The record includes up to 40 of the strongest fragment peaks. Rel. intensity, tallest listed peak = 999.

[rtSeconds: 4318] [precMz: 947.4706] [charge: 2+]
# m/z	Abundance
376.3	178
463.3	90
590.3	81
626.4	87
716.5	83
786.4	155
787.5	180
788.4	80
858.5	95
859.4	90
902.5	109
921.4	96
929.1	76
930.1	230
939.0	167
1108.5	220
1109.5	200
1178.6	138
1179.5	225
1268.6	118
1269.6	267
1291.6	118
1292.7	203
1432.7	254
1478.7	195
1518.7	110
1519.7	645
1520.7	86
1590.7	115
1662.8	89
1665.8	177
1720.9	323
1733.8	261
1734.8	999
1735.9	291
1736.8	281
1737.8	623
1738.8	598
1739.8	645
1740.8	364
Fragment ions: 716.5: y(6), 787.5: y(7) +A, 858.5: y(8) +A, 1108.5: y(10) +YS, 1268.6: y(11) +C[Carbamidomethyl], 1518.7: y(13) +SY, 376.3: b(1) +[TMTpro]-A, 463.3: b(2) +S, 626.4: b(3) +Y, 786.4: b(4) +C[Carbamidomethyl], 1178.6: b(8), 1291.6: b(9) +L, 1590.7: b(12) +GEI, 921.4: a(5), 788.4: y(7) iso1
Best match: [TMTpro]-ASYC[Carbamidomethyl]YSAALGEIER
Posterior probability: 0.90
PTMs: a TMTpro tag on the N-terminus and carbamidomethylation on C4
Molecular formula: C76[13C]7H129N19[15N]2O27S
Theoretical neutral mass: 1892.9263 Da
Error: +0.2 ppm
Explained intensity: 20%
Cleavages seen: 9 of 13
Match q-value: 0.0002

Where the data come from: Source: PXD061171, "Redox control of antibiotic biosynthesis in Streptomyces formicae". Organism: Streptomyces formicae. Sample conditions: material: whole-cell biomass; medium: SFM agar; time: 5 days growth. The protein sample was treated with trypsin for digestion. Acquisition details: instrument Orbitrap Eclipse, fragmentation CID. Fragment masses are of low resolution, good to about 0.5 m/z.